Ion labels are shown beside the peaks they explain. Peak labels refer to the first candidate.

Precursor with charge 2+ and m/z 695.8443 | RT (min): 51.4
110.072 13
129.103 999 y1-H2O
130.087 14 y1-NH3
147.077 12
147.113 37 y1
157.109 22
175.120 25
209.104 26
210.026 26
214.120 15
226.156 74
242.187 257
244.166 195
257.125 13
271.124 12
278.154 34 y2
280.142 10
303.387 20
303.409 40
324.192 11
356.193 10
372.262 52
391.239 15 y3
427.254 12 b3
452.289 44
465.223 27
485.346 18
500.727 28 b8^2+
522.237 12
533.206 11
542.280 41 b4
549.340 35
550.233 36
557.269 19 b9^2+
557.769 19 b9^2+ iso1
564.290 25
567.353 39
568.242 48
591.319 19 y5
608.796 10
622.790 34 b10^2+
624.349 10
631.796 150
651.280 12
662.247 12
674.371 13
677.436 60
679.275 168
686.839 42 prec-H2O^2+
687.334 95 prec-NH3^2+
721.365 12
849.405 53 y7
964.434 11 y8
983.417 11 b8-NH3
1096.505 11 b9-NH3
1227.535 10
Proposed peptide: RNRDEEAELMK
ID confidence: confident
PTMs: none
Monoisotopic mass: 1389.6671 Da
Precursor mass error: +5.0 ppm
Bonds covered: 6 of 10
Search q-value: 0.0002
Protein match: NADH dehydrogenase [ubiquinone] 1 alpha subcomplex subunit 13 (ND-B16.6, Q9W402)
Order taken from the database: R1-R3, A7-E8

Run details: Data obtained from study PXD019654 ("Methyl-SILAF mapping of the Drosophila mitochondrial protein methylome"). Species sampled: Drosophila melanogaster. The digesting enzyme was trypsin. Ion dissociation was performed by HCD.